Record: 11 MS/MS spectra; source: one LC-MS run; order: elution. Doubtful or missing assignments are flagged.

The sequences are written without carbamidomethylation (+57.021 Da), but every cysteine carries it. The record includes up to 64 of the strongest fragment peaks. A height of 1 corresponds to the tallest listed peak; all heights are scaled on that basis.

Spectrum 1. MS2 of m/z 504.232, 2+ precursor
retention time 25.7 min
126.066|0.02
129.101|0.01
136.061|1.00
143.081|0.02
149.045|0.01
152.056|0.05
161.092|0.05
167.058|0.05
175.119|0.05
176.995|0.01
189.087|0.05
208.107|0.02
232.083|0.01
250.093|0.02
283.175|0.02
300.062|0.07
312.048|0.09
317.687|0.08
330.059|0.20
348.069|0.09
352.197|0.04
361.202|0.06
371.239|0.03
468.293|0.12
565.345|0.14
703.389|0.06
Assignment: TSSS(+79.97)PPPVR
Reliability: fairly high
What each peak is:
126.066|0.02 [none]
129.101|0.01 [none]
136.061|1.00 [none]
143.081|0.02 [none]
149.045|0.01 [none]
152.056|0.05 [none]
161.092|0.05 [a2]
167.058|0.05 [none]
175.119|0.05 [y1]
176.995|0.01 [none]
189.087|0.05 [b2]
208.107|0.02 [none]
232.083|0.01 [none]
250.093|0.02 [none]
283.175|0.02 [y5(2+)]
300.062|0.07 [none]
312.048|0.09 [none]
317.687|0.08 [y6-98(2+)]
330.059|0.20 [none]
348.069|0.09 [none]
352.197|0.04 [none]
361.202|0.06 [y7-98(2+)]
371.239|0.03 [y3]
468.293|0.12 [y4]
565.345|0.14 [y5]
703.389|0.06 [none]

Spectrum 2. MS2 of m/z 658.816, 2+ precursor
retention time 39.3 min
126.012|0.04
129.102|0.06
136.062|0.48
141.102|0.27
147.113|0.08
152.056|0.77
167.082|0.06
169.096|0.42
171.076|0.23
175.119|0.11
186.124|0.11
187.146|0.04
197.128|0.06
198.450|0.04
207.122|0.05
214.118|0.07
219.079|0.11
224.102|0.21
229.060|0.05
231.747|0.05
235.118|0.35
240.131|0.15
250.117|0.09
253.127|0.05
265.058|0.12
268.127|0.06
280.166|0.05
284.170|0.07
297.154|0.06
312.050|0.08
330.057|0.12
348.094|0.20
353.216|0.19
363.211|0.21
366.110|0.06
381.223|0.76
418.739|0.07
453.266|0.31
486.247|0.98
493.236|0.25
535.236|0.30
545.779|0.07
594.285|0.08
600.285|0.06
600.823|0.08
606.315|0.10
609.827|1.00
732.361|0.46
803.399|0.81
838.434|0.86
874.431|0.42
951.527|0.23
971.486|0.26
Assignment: S(+79.97)PTLGESLAPHK
Reliability: high
What each peak is:
126.012|0.04 [none]
129.102|0.06 [y1-18]
136.062|0.48 [none]
141.102|0.27 [none]
147.113|0.08 [y1]
152.056|0.77 [none]
167.082|0.06 [b2-98]
169.096|0.42 [none]
171.076|0.23 [none]
175.119|0.11 [none]
186.124|0.11 [none]
187.146|0.04 [none]
197.128|0.06 [none]
198.450|0.04 [none]
207.122|0.05 [none]
214.118|0.07 [none]
219.079|0.11 [none]
224.102|0.21 [none]
229.060|0.05 [none]
231.747|0.05 [none]
235.118|0.35 [none]
240.131|0.15 [none]
250.117|0.09 [none]
253.127|0.05 [none]
265.058|0.12 [b2]
268.127|0.06 [b3-98]
280.166|0.05 [none]
284.170|0.07 [y2]
297.154|0.06 [none]
312.050|0.08 [none]
330.057|0.12 [none]
348.094|0.20 [b3-18]
353.216|0.19 [none]
363.211|0.21 [y3-18]
366.110|0.06 [b3]
381.223|0.76 [y3]
418.739|0.07 [none]
453.266|0.31 [none]
486.247|0.98 [none]
493.236|0.25 [none]
535.236|0.30 [none]
545.779|0.07 [none]
594.285|0.08 [none]
600.285|0.06 [none]
600.823|0.08 [none]
606.315|0.10 [none]
609.827|1.00 [prec-98(2+)]
732.361|0.46 [none]
803.399|0.81 [none]
838.434|0.86 [y8]
874.431|0.42 [none]
951.527|0.23 [y9]
971.486|0.26 [none]

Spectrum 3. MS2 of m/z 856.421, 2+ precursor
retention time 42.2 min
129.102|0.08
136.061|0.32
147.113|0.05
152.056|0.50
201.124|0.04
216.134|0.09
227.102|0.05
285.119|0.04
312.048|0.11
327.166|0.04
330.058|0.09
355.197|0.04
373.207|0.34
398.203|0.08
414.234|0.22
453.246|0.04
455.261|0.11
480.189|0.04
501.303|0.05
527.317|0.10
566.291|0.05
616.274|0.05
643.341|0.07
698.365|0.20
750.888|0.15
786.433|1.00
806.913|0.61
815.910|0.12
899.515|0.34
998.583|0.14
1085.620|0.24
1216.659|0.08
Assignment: LSQS(+79.97)MSVLPTSKPEK
Reliability: fairly high
Runners-up: LS(+79.97)QSMSVLPTSKPEK - very low
The doubt is over which residue is modified.
What each peak is (top candidate):
129.102|0.08 [y1-18]
136.061|0.32 [none]
147.113|0.05 [y1]
152.056|0.50 [none]
201.124|0.04 [b2]
216.134|0.09 [int. SK]
227.102|0.05 [int. PE]
285.119|0.04 [none]
312.048|0.11 [none]
327.166|0.04 [none]
330.058|0.09 [none]
355.197|0.04 [y3-18]
373.207|0.34 [y3]
398.203|0.08 [b4-98]
414.234|0.22 [int. PTSK]
453.246|0.04 [none]
455.261|0.11 [none]
480.189|0.04 [none]
501.303|0.05 [y4]
527.317|0.10 [none]
566.291|0.05 [none]
616.274|0.05 [b6-98]
643.341|0.07 [y12-98(2+)]
698.365|0.20 [none]
750.888|0.15 [y14-98(2+)]
786.433|1.00 [y7]
806.913|0.61 [none]
815.910|0.12 [none]
899.515|0.34 [y8]
998.583|0.14 [y9]
1085.620|0.24 [y10]
1216.659|0.08 [y11]

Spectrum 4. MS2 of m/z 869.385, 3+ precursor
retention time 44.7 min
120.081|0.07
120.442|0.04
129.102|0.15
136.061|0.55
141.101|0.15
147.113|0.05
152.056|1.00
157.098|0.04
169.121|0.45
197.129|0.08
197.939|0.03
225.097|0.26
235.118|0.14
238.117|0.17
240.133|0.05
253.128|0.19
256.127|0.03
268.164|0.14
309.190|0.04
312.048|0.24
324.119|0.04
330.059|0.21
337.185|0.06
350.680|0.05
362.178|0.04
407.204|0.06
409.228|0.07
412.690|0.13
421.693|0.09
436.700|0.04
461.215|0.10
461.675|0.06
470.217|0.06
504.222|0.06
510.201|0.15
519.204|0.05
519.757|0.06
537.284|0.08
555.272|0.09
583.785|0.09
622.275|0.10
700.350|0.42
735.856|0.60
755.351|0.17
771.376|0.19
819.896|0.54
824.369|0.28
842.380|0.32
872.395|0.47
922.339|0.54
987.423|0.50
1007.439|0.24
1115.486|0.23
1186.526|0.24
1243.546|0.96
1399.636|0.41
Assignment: HSLS(+79.97)SGGFSPVAGVGAQDGDYQRPH
Reliability: low
Runners-up: HSLSS(+79.97)GGFSPVAGVGAQDGDYQRPH - very low; HSLSSGGFS(+79.97)PVAGVGAQDGDYQRPH - very low
The doubt is over which residue is modified.
What each peak is (top candidate):
120.081|0.07 [immonium F]
120.442|0.04 [none]
129.102|0.15 [int. GV-28]
136.061|0.55 [none]
141.101|0.15 [none]
147.113|0.05 [none]
152.056|1.00 [none]
157.098|0.04 [int. GV]
169.121|0.45 [none]
197.129|0.08 [int. PV]
197.939|0.03 [none]
225.097|0.26 [b2]
235.118|0.14 [y2-18]
238.117|0.17 [none]
240.133|0.05 [none]
253.128|0.19 [y2]
256.127|0.03 [none]
268.164|0.14 [int. PVA]
309.190|0.04 [none]
312.048|0.24 [none]
324.119|0.04 [none]
330.059|0.21 [none]
337.185|0.06 [none]
350.680|0.05 [y5(2+)]
362.178|0.04 [none]
407.204|0.06 [b4-98]
409.228|0.07 [y3]
412.690|0.13 [none]
421.693|0.09 [b9-98(2+)]
436.700|0.04 [y7(2+)]
461.215|0.10 [none]
461.675|0.06 [b9-18(2+)]
470.217|0.06 [b10-98(2+)]
504.222|0.06 [none]
510.201|0.15 [b10-18(2+)]
519.204|0.05 [b10(2+)]
519.757|0.06 [b11-98(2+)]
537.284|0.08 [y4]
555.272|0.09 [b12-98(2+)]
583.785|0.09 [b13-98(2+)]
622.275|0.10 [y11(2+)]
700.350|0.42 [y5]
735.856|0.60 [none]
755.351|0.17 [b8-98]
771.376|0.19 [none]
819.896|0.54 [none]
824.369|0.28 [none]
842.380|0.32 [b9-98]
872.395|0.47 [y7]
922.339|0.54 [b9-18]
987.423|0.50 [y8]
1007.439|0.24 [none]
1115.486|0.23 [y9]
1186.526|0.24 [y10]
1243.546|0.96 [y11]
1399.636|0.41 [y13]

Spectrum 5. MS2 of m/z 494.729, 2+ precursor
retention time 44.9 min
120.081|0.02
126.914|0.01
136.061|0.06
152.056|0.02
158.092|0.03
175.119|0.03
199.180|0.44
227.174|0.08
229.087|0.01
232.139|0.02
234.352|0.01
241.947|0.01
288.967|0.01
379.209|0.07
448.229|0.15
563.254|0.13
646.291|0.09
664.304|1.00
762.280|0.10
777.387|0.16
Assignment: IITDS(+79.97)FGR
Reliability: high
What each peak is:
120.081|0.02 [immonium F]
126.914|0.01 [none]
136.061|0.06 [none]
152.056|0.02 [none]
158.092|0.03 [y1-17]
175.119|0.03 [y1]
199.180|0.44 [a2]
227.174|0.08 [b2]
229.087|0.01 [none]
232.139|0.02 [y2]
234.352|0.01 [none]
241.947|0.01 [none]
288.967|0.01 [none]
379.209|0.07 [y3]
448.229|0.15 [y4-98]
563.254|0.13 [y5-98]
646.291|0.09 [none]
664.304|1.00 [y6-98]
762.280|0.10 [y6]
777.387|0.16 [y7-98]

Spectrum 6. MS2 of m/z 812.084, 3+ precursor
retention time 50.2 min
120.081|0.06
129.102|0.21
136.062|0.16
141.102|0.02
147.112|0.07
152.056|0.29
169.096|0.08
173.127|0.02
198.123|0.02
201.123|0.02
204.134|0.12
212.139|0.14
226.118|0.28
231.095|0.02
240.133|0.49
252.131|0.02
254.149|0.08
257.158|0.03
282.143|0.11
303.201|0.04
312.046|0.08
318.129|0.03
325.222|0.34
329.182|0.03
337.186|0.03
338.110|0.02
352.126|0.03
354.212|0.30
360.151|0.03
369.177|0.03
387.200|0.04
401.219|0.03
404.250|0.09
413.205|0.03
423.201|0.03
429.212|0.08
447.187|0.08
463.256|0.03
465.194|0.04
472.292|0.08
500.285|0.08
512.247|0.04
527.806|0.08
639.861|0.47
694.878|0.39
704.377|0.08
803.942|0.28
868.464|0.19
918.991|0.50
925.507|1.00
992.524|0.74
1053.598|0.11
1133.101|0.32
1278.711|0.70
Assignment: VS(+79.97)AIFTESIQPQKPGPGAAATVGK
Reliability: high
What each peak is:
120.081|0.06 [immonium F]
129.102|0.21 [y1-18]
136.062|0.16 [none]
141.102|0.02 [none]
147.112|0.07 [y1]
152.056|0.29 [none]
169.096|0.08 [b2-98]
173.127|0.02 [int. SI-28]
198.123|0.02 [int. QP-28]
201.123|0.02 [int. SI]
204.134|0.12 [y2]
212.139|0.14 [none]
226.118|0.28 [int. QP]
231.095|0.02 [int. TE]
240.133|0.49 [b3-98]
252.131|0.02 [int. PGP]
254.149|0.08 [none]
257.158|0.03 [int. QK]
282.143|0.11 [none]
303.201|0.04 [y3]
312.046|0.08 [none]
318.129|0.03 [int. TES]
325.222|0.34 [none]
329.182|0.03 [y8-17(2+)]
337.186|0.03 [none]
338.110|0.02 [b3]
352.126|0.03 [int. S(+79.97)AI]
354.212|0.30 [int. PQK]
360.151|0.03 [none]
369.177|0.03 [none]
387.200|0.04 [none]
401.219|0.03 [none]
404.250|0.09 [y4]
413.205|0.03 [none]
423.201|0.03 [none]
429.212|0.08 [none]
447.187|0.08 [none]
463.256|0.03 [y11(2+)]
465.194|0.04 [int. FTES]
472.292|0.08 [none]
500.285|0.08 [b5-98]
512.247|0.04 [none]
527.806|0.08 [none]
639.861|0.47 [y14(2+)]
694.878|0.39 [y15-18(2+)]
704.377|0.08 [none]
803.942|0.28 [y17(2+)]
868.464|0.19 [y18(2+)]
918.991|0.50 [y19(2+)]
925.507|1.00 [y11]
992.524|0.74 [y20(2+)]
1053.598|0.11 [y12]
1133.101|0.32 [none]
1278.711|0.70 [y14]

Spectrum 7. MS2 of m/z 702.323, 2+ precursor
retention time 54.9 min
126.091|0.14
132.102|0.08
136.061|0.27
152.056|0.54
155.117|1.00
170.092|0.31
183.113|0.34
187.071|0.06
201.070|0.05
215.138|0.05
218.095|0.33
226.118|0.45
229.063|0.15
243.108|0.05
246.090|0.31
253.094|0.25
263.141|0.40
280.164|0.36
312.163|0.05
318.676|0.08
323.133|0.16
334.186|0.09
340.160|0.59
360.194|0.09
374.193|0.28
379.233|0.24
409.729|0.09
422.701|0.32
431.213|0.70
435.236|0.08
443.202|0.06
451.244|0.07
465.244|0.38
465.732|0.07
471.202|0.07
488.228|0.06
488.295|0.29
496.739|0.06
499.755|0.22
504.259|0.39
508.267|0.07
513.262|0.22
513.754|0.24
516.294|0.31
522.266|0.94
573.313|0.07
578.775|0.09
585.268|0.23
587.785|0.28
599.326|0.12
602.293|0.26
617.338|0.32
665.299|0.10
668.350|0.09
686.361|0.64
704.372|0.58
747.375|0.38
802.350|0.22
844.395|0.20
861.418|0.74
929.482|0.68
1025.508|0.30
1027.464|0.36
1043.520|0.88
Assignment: S(+79.97)LPVHTSPQNML
Reliability: high
What each peak is:
126.091|0.14 [none]
132.102|0.08 [y1]
136.061|0.27 [none]
152.056|0.54 [none]
155.117|1.00 [none]
170.092|0.31 [none]
183.113|0.34 [b2-98]
187.071|0.06 [none]
201.070|0.05 [none]
215.138|0.05 [none]
218.095|0.33 [int. NM-28]
226.118|0.45 [int. PQ]
229.063|0.15 [none]
243.108|0.05 [int. QN]
246.090|0.31 [int. NM]
253.094|0.25 [a2]
263.141|0.40 [y2]
280.164|0.36 [b3-98]
312.163|0.05 [none]
318.676|0.08 [none]
323.133|0.16 [none]
334.186|0.09 [int. PVH]
340.160|0.59 [int. PQN]
360.194|0.09 [none]
374.193|0.28 [none]
379.233|0.24 [b4-98]
409.729|0.09 [none]
422.701|0.32 [none]
431.213|0.70 [none]
435.236|0.08 [int. PVHT]
443.202|0.06 [none]
451.244|0.07 [none]
465.244|0.38 [b9-98(2+)]
465.732|0.07 [none]
471.202|0.07 [int. PQNM]
488.228|0.06 [none]
488.295|0.29 [none]
496.739|0.06 [none]
499.755|0.22 [none]
504.259|0.39 [none]
508.267|0.07 [none]
513.262|0.22 [none]
513.754|0.24 [y9(2+)]
516.294|0.31 [b5-98]
522.266|0.94 [b10-98(2+)]
573.313|0.07 [none]
578.775|0.09 [none]
585.268|0.23 [y5-17]
587.785|0.28 [b11-98(2+)]
599.326|0.12 [none]
602.293|0.26 [y5]
617.338|0.32 [b6-98]
665.299|0.10 [none]
668.350|0.09 [none]
686.361|0.64 [none]
704.372|0.58 [b7-98]
747.375|0.38 [none]
802.350|0.22 [b7]
844.395|0.20 [none]
861.418|0.74 [none]
929.482|0.68 [b9-98]
1025.508|0.30 [none]
1027.464|0.36 [b9]
1043.520|0.88 [b10-98]

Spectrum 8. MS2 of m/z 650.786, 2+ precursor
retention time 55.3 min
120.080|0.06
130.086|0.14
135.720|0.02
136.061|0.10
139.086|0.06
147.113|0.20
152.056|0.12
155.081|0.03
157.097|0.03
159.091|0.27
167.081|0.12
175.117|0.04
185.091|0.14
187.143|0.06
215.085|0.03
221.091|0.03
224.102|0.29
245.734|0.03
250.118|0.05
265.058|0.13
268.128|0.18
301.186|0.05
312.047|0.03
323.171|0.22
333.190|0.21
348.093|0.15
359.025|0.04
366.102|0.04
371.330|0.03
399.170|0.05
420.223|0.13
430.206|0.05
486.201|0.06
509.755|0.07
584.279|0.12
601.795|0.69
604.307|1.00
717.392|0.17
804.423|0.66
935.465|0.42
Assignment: S(+79.97)PTMSLPSSWK
Reliability: high
What each peak is:
120.080|0.06 [none]
130.086|0.14 [y1-17]
135.720|0.02 [none]
136.061|0.10 [none]
139.086|0.06 [none]
147.113|0.20 [y1]
152.056|0.12 [none]
155.081|0.03 [none]
157.097|0.03 [int. PS-28]
159.091|0.27 [immonium W]
167.081|0.12 [b2-98]
175.117|0.04 [none]
185.091|0.14 [int. PS]
187.143|0.06 [none]
215.085|0.03 [none]
221.091|0.03 [none]
224.102|0.29 [none]
245.734|0.03 [none]
250.118|0.05 [none]
265.058|0.13 [b2]
268.128|0.18 [b3-98]
301.186|0.05 [none]
312.047|0.03 [none]
323.171|0.22 [none]
333.190|0.21 [y2]
348.093|0.15 [b3-18]
359.025|0.04 [none]
366.102|0.04 [b3]
371.330|0.03 [none]
399.170|0.05 [b4-98]
420.223|0.13 [y3]
430.206|0.05 [none]
486.201|0.06 [b5-98]
509.755|0.07 [y9-18(2+)]
584.279|0.12 [none]
601.795|0.69 [prec-98(2+)]
604.307|1.00 [y5]
717.392|0.17 [y6]
804.423|0.66 [y7]
935.465|0.42 [y8]

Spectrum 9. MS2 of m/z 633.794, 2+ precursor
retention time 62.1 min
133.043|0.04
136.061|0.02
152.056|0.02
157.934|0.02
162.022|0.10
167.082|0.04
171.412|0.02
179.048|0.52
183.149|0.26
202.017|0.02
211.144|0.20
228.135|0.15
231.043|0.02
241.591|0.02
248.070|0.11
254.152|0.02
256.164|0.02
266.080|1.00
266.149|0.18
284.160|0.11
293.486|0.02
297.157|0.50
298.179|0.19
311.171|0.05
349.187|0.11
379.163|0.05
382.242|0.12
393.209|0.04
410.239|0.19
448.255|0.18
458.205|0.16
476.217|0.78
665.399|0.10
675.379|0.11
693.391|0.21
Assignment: VQS(+79.97)LPSVPLSC
Reliability: fairly high
Runners-up: VQSLPS(+79.97)VPLSC - very low
The doubt is over which residue is modified.
What each peak is (top candidate):
133.043|0.04 [immonium C(cam)]
136.061|0.02 [none]
152.056|0.02 [none]
157.934|0.02 [none]
162.022|0.10 [none]
167.082|0.04 [none]
171.412|0.02 [none]
179.048|0.52 [y1]
183.149|0.26 [int. LP-28]
202.017|0.02 [none]
211.144|0.20 [int. LP]
228.135|0.15 [b2]
231.043|0.02 [none]
241.591|0.02 [none]
248.070|0.11 [y2-18]
254.152|0.02 [none]
256.164|0.02 [none]
266.080|1.00 [y2]
266.149|0.18 [int. PSV-18]
284.160|0.11 [int. PSV]
293.486|0.02 [none]
297.157|0.50 [b3-98]
298.179|0.19 [none]
311.171|0.05 [none]
349.187|0.11 [none]
379.163|0.05 [y3]
382.242|0.12 [none]
393.209|0.04 [none]
410.239|0.19 [b4-98]
448.255|0.18 [none]
458.205|0.16 [y4-18]
476.217|0.78 [y4]
665.399|0.10 [none]
675.379|0.11 [none]
693.391|0.21 [b7-98]

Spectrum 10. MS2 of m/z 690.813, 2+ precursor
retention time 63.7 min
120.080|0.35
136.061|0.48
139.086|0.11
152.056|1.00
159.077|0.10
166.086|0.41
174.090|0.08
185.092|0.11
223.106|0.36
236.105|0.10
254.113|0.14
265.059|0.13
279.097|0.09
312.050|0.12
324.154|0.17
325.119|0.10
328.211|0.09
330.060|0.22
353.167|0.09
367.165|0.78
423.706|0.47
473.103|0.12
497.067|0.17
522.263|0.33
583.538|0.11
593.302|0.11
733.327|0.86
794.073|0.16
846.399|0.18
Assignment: S(+79.97)PSAGDVHILTGF
Reliability: fairly high
Runners-up: SPS(+79.97)AGDVHILTGF - very low
The doubt is over which residue is modified.
What each peak is (top candidate):
120.080|0.35 [immonium F]
136.061|0.48 [none]
139.086|0.11 [none]
152.056|1.00 [none]
159.077|0.10 [int. SA]
166.086|0.41 [y1]
174.090|0.08 [none]
185.092|0.11 [int. PS]
223.106|0.36 [y2]
236.105|0.10 [none]
254.113|0.14 [b3-98]
265.059|0.13 [b2]
279.097|0.09 [none]
312.050|0.12 [none]
324.154|0.17 [y3]
325.119|0.10 [none]
328.211|0.09 [none]
330.060|0.22 [none]
353.167|0.09 [none]
367.165|0.78 [b8-98(2+)]
423.706|0.47 [b9-98(2+)]
473.103|0.12 [none]
497.067|0.17 [none]
522.263|0.33 [none]
583.538|0.11 [none]
593.302|0.11 [none]
733.327|0.86 [b8-98]
794.073|0.16 [none]
846.399|0.18 [b9-98]

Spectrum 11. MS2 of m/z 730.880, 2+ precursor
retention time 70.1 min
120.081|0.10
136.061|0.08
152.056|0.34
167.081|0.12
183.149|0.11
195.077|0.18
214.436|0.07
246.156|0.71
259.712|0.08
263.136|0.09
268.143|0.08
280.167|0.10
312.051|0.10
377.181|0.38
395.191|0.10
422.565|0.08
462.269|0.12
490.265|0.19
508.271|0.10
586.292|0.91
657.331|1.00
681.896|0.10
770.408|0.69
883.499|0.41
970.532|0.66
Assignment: LS(+79.97)PLSLLAGPADAR
Reliability: high
What each peak is:
120.081|0.10 [none]
136.061|0.08 [none]
152.056|0.34 [none]
167.081|0.12 [none]
183.149|0.11 [none]
195.077|0.18 [none]
214.436|0.07 [none]
246.156|0.71 [y2]
259.712|0.08 [none]
263.136|0.09 [none]
268.143|0.08 [none]
280.167|0.10 [b3-98]
312.051|0.10 [none]
377.181|0.38 [none]
395.191|0.10 [none]
422.565|0.08 [none]
462.269|0.12 [none]
490.265|0.19 [none]
508.271|0.10 [none]
586.292|0.91 [y6]
657.331|1.00 [y7]
681.896|0.10 [prec-98(2+)]
770.408|0.69 [y8]
883.499|0.41 [y9]
970.532|0.66 [y10]

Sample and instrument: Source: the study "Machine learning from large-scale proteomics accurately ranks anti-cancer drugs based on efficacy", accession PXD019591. Organism(s): Homo sapiens. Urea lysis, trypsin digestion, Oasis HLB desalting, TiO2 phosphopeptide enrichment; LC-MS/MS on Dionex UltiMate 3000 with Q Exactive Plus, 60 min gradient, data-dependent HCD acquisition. Recorded for this sample: material: cancer cell line. Enzyme: trypsin. Which instrument? Q Exactive Plus.